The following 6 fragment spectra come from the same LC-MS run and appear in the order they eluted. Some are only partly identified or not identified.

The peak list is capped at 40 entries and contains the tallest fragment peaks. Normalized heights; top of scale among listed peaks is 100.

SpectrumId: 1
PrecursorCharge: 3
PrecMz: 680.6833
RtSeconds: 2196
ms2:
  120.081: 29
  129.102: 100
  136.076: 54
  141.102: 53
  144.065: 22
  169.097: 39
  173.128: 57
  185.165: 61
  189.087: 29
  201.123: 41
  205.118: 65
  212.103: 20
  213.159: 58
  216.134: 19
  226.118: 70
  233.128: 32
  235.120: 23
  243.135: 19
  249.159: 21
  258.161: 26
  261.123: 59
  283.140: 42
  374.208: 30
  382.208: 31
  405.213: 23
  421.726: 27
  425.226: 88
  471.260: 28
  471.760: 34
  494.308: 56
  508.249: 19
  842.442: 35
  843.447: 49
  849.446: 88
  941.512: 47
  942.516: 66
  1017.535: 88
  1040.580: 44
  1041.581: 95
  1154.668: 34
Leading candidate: DTPQPNAVSIPAPEEPHLK, 60%
Labelled peaks: y1-H2O at 129.102; a2 at 189.087; y7++ at 425.226; y4 at 494.308; y7 at 849.446; y9 at 1017.535

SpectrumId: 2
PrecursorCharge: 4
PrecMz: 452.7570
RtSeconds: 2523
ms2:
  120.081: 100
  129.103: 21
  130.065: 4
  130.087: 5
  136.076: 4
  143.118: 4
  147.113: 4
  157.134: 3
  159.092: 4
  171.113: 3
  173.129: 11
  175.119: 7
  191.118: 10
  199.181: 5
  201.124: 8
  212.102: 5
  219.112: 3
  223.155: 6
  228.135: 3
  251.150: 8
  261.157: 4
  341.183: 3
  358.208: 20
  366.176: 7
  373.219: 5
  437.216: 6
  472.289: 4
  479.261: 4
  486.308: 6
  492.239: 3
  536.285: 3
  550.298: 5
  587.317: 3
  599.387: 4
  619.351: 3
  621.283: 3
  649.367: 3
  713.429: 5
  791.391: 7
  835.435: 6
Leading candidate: FADIHIIGDINIKPNK, 90%
Monoisotopic mass: 1806.9992 Da
Residues whose order the peaks leave open: F1-A2, D3-I10
Labelled peaks: imm(F) at 120.081; y1-H2O at 129.103; y1-NH3 at 130.087; internal IG-CO at 143.118; y1 at 147.113; internal IG at 171.113; a2 at 191.118; internal PN at 212.102; b2 at 219.112; internal IH-CO at 223.155; internal IN at 228.135; internal IH at 251.150; y2 at 261.157; y3-NH3 at 341.183; y3 at 358.208; internal DIH at 366.176; internal ADIH at 437.216; internal DIHI at 479.261; y4 at 486.308; y5 at 599.387; y6 at 713.429

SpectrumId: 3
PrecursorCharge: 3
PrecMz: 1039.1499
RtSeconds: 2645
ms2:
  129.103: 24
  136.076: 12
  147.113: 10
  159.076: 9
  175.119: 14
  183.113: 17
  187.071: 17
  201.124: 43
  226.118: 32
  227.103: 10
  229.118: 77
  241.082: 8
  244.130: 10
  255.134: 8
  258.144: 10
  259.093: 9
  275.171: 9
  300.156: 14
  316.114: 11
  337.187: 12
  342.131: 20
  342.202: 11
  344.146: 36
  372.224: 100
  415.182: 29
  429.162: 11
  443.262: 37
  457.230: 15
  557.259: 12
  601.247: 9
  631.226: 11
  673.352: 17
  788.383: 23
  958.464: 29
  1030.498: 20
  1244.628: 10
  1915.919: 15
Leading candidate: IDLDAGEEEDIPEDSKDTIEIDTEAPQK, 90%
Monoisotopic mass: 3114.4252 Da
Residues whose order the peaks leave open: I1-D2, A5-I11, P12-D17, T18-I19, E20-I21, T23-E24
Labelled peaks: y1-H2O at 129.103; y1 at 147.113; internal DA-CO at 159.076; internal DA at 187.071; a2 at 201.124; internal PQ at 226.118; internal PE at 227.103; b2 at 229.118; internal EE-H2O at 241.082; internal KD at 244.130; y2-NH3 at 258.144; internal EE at 259.093; y2 at 275.171; internal LDA at 300.156; internal GEE at 316.114; internal PED at 342.131; b3 at 342.202; internal DLD at 344.146; y3 at 372.224; internal DLDA at 415.182; internal PEDS at 429.162; y4 at 443.262; b4 at 457.230; internal PEDSK at 557.259; y6 at 673.352; y7 at 788.383; y17++ at 958.464; y9 at 1030.498; y11 at 1244.628; y17 at 1915.919

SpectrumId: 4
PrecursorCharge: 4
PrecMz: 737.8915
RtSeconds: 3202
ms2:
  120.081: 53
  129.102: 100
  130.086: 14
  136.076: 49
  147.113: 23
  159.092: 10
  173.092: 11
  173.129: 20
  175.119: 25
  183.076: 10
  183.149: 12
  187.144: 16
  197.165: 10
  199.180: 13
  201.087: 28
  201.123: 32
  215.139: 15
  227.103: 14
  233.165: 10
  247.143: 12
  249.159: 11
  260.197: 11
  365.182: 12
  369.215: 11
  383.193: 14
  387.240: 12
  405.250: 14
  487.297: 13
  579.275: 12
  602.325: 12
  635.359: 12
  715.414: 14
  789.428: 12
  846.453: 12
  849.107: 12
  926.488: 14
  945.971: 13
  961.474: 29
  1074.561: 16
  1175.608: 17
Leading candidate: KYLPESLKVYGTVYHMIHGNPFNLK, 90%
Monoisotopic mass: 2947.5419 Da
Residues whose order the peaks leave open: K1-L3, P4-V9, Y10-I17, G19-N23
Labelled peaks: imm(F) at 120.081; y1-H2O at 129.102; y1-NH3 at 130.086; imm(Y) at 136.076; y1 at 147.113; y2 at 260.197; b3-H2O at 387.240; b3 at 405.250; y7 at 789.428; y8 at 926.488; y16++ at 945.971

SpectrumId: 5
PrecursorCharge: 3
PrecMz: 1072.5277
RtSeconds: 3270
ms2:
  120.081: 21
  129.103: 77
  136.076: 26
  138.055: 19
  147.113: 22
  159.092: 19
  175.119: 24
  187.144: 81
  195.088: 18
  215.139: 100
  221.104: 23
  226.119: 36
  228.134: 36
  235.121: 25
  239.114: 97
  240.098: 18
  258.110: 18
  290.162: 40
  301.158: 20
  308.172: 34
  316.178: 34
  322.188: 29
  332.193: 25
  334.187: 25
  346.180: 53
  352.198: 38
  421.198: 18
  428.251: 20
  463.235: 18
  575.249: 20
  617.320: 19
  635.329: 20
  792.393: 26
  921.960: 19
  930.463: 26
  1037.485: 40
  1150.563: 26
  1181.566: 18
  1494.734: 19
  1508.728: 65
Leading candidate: VQEQELKYEFEQGLSEKLSEQELEFR, 90%
Monoisotopic mass: 3214.5670 Da
Residues whose order the peaks leave open: V1-Q2, E3-L14, S15-L18, S19-L23
Labelled peaks: imm(F) at 120.081; imm(Y) at 136.076; y1 at 175.119; y3++ at 226.119; b2 at 228.134; y2 at 322.188; y8 at 1037.485; y12 at 1494.734

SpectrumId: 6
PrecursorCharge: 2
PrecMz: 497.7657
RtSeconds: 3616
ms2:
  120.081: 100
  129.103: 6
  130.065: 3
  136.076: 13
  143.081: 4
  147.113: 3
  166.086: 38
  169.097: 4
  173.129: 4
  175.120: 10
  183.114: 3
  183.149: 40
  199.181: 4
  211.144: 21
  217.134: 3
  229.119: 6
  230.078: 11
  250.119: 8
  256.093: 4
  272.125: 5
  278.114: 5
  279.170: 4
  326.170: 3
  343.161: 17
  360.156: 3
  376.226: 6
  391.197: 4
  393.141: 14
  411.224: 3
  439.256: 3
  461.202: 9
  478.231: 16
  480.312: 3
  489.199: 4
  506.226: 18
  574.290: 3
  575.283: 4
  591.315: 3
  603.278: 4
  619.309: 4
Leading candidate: IDNYIPIF, 99%
Monoisotopic mass: 993.5171 Da
Residues whose order the peaks leave open: I1-D2
Labelled peaks: imm(F) at 120.081; imm(Y) at 136.076; y1 at 166.086; internal IP-CO at 183.149; internal IP at 211.144; b2 at 229.119; internal DN at 230.078; internal NY-CO at 250.119; internal NY at 278.114; y2 at 279.170; b3 at 343.161; y3 at 376.226; internal NYI at 391.197; internal DNY at 393.141; a4 at 478.231; b4-NH3 at 489.199; b4 at 506.226; a5 at 591.315; b5 at 619.309

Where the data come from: The specimen is from Mus musculus. Sample conditions: material: kidney mitochondrial membranes; genotype: wild type; health: healthy; time: age 4-5 weeks. Digestion of the proteins employed trypsin. The peptide ions were fragmented by HCD; the mass spectrometer was Q Exactive HF.